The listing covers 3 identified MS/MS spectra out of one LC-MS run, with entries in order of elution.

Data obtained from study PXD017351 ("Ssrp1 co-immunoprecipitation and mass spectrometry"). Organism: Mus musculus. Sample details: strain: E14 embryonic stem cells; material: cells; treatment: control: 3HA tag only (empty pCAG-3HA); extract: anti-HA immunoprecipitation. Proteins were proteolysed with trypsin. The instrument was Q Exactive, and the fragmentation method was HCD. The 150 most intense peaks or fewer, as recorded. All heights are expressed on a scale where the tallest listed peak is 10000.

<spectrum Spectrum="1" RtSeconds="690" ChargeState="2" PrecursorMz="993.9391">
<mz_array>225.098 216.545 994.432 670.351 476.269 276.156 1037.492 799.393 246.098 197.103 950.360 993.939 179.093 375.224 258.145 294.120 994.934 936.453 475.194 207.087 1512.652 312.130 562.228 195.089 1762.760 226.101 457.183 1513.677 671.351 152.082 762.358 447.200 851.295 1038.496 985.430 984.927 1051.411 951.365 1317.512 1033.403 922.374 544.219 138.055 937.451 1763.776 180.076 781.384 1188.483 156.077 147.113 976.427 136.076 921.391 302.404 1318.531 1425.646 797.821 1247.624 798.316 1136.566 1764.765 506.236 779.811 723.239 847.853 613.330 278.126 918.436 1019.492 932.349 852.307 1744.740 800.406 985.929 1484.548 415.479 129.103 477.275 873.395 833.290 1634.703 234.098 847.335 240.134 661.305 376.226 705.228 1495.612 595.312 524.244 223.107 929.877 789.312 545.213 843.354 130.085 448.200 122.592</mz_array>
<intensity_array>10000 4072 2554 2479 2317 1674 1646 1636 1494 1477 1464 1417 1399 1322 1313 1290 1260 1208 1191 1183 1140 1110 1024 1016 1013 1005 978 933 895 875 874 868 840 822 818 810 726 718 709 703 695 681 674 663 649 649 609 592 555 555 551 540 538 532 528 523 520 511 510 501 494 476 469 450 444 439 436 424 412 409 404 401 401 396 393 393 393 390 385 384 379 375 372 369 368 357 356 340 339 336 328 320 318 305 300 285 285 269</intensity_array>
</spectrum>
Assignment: HSSYSC[+58.0055]QVTHEGHTVEK [90%]
Assignments: b2+ = 225.10, prec++ isotope = 994.43, y6+ = 670.35, y4+ = 476.27, y2+ = 276.16, y9+ = 1037.49, y7+ = 799.39, a2+ = 197.10, b8+ = 950.36, prec++ = 993.94, y3+ = 375.22, y2-H2O+ = 258.15, b3-H2O+ = 294.12, prec++ 2nd isotope = 994.93, y8+ = 936.45, b4+ = 475.19, b2-H2O+ = 207.09, y13+ = 1512.65, b3+ = 312.13, b5+ = 562.23, internal-GH = 195.09, y15+ = 1762.76, b2+ isotope = 226.10, b4-H2O+ = 457.18, y6+ isotope = 671.35, a4+ = 447.20, b7+ = 851.30, y9+ isotope = 1038.50, prec-H2O++ isotope = 985.43, prec-H2O++ = 984.93, b9+ = 1051.41, b8+ isotope = 951.37, b11+ = 1317.51, b9-H2O+ = 1033.40, a8+ = 922.37, b5-H2O+ = 544.22, y8+ isotope = 937.45, y15+ isotope = 1763.78, y7-H2O+ = 781.38, b10+ = 1188.48, y1+ = 147.11, imm. Y = 136.08, y12+ = 1425.65, b14-H2O++ = 797.82, b14-H2O++ isotope = 798.32, y10+ = 1136.57, y15+ 2nd isotope = 1764.77, b6+ = 723.24, b15-NH3++ = 847.85, y5+ = 613.33, y8-H2O+ = 918.44, y9-H2O+ = 1019.49, b8-H2O+ = 932.35, y15-H2O+ = 1744.74, prec-H2O++ 2nd isotope = 985.93, y1-H2O+ = 129.10, y4+ isotope = 477.28, b7-H2O+ = 833.29, y3+ isotope = 376.23, b6-H2O+ = 705.23, y5-H2O+ = 595.31, y1-NH3+ = 130.09, a4+ isotope = 448.20

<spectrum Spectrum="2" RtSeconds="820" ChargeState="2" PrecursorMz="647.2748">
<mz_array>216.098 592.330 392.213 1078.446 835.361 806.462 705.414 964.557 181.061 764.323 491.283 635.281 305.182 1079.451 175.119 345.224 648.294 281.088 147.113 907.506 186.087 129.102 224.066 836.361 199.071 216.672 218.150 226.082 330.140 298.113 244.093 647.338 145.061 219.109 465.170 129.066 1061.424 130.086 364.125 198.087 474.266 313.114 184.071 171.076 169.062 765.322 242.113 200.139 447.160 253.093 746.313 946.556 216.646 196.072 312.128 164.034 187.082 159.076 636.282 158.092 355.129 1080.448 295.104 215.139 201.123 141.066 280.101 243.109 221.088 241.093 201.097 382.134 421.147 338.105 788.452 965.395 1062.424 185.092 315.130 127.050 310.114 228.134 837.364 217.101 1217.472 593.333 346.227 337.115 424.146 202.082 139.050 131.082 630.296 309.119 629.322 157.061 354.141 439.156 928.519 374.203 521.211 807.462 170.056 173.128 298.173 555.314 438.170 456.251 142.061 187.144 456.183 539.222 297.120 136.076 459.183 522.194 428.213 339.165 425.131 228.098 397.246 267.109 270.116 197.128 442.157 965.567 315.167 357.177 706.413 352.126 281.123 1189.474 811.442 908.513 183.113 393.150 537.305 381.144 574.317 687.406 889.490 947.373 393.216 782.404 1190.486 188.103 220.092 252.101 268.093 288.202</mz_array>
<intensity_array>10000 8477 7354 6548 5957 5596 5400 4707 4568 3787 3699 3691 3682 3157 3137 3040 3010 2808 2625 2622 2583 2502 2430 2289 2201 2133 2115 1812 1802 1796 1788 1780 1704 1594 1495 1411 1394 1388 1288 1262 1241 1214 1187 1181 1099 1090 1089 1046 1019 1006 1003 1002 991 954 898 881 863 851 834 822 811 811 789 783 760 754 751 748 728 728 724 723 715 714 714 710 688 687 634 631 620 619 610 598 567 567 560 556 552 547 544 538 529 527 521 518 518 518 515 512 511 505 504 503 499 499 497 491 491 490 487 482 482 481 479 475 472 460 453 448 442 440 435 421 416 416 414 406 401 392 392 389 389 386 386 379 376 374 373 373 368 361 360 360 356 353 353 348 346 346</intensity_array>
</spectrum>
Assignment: SQNEAEC[+58.0055]EGLR [90%]
Organism: Mus musculus
Assignments: b2+ = 216.10, y9+ = 1078.45, y7+ = 835.36, y6+ = 764.32, y5+ = 635.28, y9+ isotope = 1079.45, y1+ = 175.12, y3+ = 345.22, y7+ isotope = 836.36, b2-NH3+ = 199.07, b3+ = 330.14, y9-NH3+ = 1061.42, b2-H2O+ = 198.09, y4+ = 474.27, b3-NH3+ = 313.11, y6+ isotope = 765.32, y6-H2O+ = 746.31, b3-H2O+ = 312.13, y5+ isotope = 636.28, y1-NH3+ = 158.09, y9+ 2nd isotope = 1080.45, y9-NH3+ isotope = 1062.42, internal-NEA = 315.13, y7+ 2nd isotope = 837.36, b2+ isotope = 217.10, y3+ isotope = 346.23, y4-H2O+ = 456.25, internal-NEA-H2O = 297.12, b4+ = 459.18, b4-NH3+ = 442.16, y10-NH3+ = 1189.47, y8-NH3+ = 947.37, y10-NH3+ isotope = 1190.49, a2+ = 188.10, y2+ = 288.20

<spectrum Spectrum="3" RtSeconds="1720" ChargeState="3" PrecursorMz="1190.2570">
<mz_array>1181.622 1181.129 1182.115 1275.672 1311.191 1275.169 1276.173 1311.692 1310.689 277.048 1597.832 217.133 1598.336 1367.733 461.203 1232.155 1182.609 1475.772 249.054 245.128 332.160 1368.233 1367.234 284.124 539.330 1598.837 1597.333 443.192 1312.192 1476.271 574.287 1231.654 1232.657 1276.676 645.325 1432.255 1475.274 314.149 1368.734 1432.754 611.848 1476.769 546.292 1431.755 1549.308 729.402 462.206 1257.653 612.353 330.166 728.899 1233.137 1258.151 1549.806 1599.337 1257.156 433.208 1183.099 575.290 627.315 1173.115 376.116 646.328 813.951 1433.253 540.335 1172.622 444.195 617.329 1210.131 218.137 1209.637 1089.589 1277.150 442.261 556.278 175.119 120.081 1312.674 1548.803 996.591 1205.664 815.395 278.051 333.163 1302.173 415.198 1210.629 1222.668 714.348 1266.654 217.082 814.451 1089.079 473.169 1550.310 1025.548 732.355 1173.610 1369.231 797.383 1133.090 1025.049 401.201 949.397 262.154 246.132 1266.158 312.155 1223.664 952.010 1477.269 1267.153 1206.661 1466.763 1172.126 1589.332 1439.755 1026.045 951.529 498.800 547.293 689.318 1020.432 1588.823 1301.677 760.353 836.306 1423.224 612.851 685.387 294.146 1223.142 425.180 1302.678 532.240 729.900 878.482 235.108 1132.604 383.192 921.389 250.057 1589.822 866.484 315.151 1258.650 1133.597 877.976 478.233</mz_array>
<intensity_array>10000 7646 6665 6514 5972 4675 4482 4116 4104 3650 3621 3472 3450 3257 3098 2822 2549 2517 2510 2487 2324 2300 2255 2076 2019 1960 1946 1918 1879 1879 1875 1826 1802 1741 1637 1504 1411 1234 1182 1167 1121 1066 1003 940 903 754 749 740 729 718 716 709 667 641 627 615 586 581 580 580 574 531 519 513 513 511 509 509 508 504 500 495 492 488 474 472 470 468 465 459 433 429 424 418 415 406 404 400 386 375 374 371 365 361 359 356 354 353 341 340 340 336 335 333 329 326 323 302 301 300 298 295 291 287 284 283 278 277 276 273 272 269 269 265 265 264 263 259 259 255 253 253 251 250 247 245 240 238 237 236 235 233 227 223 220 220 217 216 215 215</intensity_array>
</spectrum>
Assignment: DC[+58.0055]VPFSELASTPSGAFFQGISFPEISTRPPLGR [90%]
Organism: Mus musculus
Assignments: y22++ isotope = 1181.62, y22++ = 1181.13, y22++ 2nd isotope = 1182.12, y24++ isotope = 1275.67, y25++ isotope = 1311.19, y24++ = 1275.17, y24++ 2nd isotope = 1276.17, y25++ 2nd isotope = 1311.69, y25++ = 1310.69, b2+ = 277.05, y30++ isotope = 1597.83, internal-PF-CO = 217.13, y30++ 2nd isotope = 1598.34, y26++ isotope = 1367.73, internal-PFSE = 461.20, y23++ isotope = 1232.16, y22++ 3rd isotope = 1182.61, y28++ isotope = 1475.77, a2+ = 249.05, internal-PF = 245.13, internal-PFS = 332.16, y26++ 2nd isotope = 1368.23, y26++ = 1367.23, y5+ = 539.33, y30++ 3rd isotope = 1598.84, y30++ = 1597.33, y25++ 3rd isotope = 1312.19, y28++ 2nd isotope = 1476.27, internal-PFSEL = 574.29, y23++ = 1231.65, y23++ 2nd isotope = 1232.66, y24++ 3rd isotope = 1276.68, internal-PFSELA = 645.33, y27++ isotope = 1432.26, y28++ = 1475.27, internal-PFS-H2O = 314.15, y26++ 3rd isotope = 1368.73, y27++ 2nd isotope = 1432.75, y11++ = 611.85, y28++ 3rd isotope = 1476.77, y27++ = 1431.76, y29++ isotope = 1549.31, y13++ isotope = 729.40, internal-PFSE isotope = 462.21, y11++ isotope = 612.35, internal-SEL = 330.17, y13++ = 728.90, y29++ 2nd isotope = 1549.81, internal-PFSEL isotope = 575.29, y22-NH3++ isotope = 1173.12, b3+ = 376.12, internal-PFSELA isotope = 646.33, y15++ = 813.95, y27++ 3rd isotope = 1433.25, y5+ isotope = 540.34, y22-NH3++ = 1172.62, internal-PF-CO isotope = 218.14, y20++ isotope = 1089.59, y8++ = 442.26, y1+ = 175.12, imm. F = 120.08, y29++ = 1548.80, y9+ = 996.59, y11-NH3+ = 1205.66, b2+ isotope = 278.05, internal-PFS isotope = 333.16, y25-H2O++ isotope = 1302.17, y11+ = 1222.67, y24-H2O++ isotope = 1266.65, internal-SE = 217.08, y15++ isotope = 814.45, y20++ = 1089.08, b4+ = 473.17, y29++ 3rd isotope = 1550.31, y18++ isotope = 1025.55, y22-NH3++ 2nd isotope = 1173.61, y18++ = 1025.05, internal-SELA = 401.20, b8+ = 949.40, internal-PF isotope = 246.13, y24-H2O++ = 1266.16, internal-SEL-H2O = 312.16, y11+ isotope = 1223.66, y24-H2O++ 2nd isotope = 1267.15, y11-NH3+ isotope = 1206.66, y28-NH3++ = 1466.76, y22-H2O++ = 1172.13, y30-NH3++ isotope = 1589.33, y13-NH3+ = 1439.76, y18++ 2nd isotope = 1026.05, y17++ = 951.53, y9++ = 498.80, b9+ = 1020.43, y30-NH3++ = 1588.82, y25-H2O++ = 1301.68, b7+ = 836.31, y27-NH3++ = 1423.22, y11++ 2nd isotope = 612.85, y12++ = 685.39, y23-NH3++ = 1223.14, y25-H2O++ 2nd isotope = 1302.68, y13++ 2nd isotope = 729.90, y16++ isotope = 878.48, internal-FS = 235.11, y21++ = 1132.60, a2+ isotope = 250.06, y30-NH3++ 2nd isotope = 1589.82, y8-NH3+ = 866.48, internal-PFS-H2O isotope = 315.15, y16++ = 877.98